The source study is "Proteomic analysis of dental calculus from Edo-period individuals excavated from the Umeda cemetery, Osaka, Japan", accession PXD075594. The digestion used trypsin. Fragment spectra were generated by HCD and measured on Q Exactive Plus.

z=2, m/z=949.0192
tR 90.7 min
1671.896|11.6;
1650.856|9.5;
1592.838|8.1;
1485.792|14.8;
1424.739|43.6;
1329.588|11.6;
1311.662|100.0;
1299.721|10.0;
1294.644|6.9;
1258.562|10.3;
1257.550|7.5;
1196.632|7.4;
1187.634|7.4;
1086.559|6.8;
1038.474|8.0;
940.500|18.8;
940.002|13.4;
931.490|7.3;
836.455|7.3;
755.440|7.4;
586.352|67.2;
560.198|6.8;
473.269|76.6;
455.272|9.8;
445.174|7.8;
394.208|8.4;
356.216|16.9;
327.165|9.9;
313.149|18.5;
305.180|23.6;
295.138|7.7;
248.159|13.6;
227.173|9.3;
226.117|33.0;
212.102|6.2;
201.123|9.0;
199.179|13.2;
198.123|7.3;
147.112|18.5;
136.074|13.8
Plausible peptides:
1. PQSVWIERTVDLPAGTK	90%
PTMs: none
Elemental formula: C85H137N23O26
Monoisotopic mass: 1896.0105 Da
Precursor error: +7.0 ppm
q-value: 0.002
Marked peaks: 1311.662 is b11, 473.269 is y5, 586.352 is y6, 1424.739 is b12, 226.117 is b2, 305.180 is y3, 940.500 is p-NH3^2, 147.112 is y1, 313.149 is b3, 1485.792 is y13, 248.159 is y2, 940.002 is p-H2O^2, 1671.896 is y15, 1299.721 is y12, 327.165 is internal PAGT, 201.123 is internal TV, 394.208 is b4-H2O, 1592.838 is b14, 295.138 is b3-H2O, 1196.632 is b10, 836.455 is y15^2, 198.123 is a2, 1294.644 is b11-NH3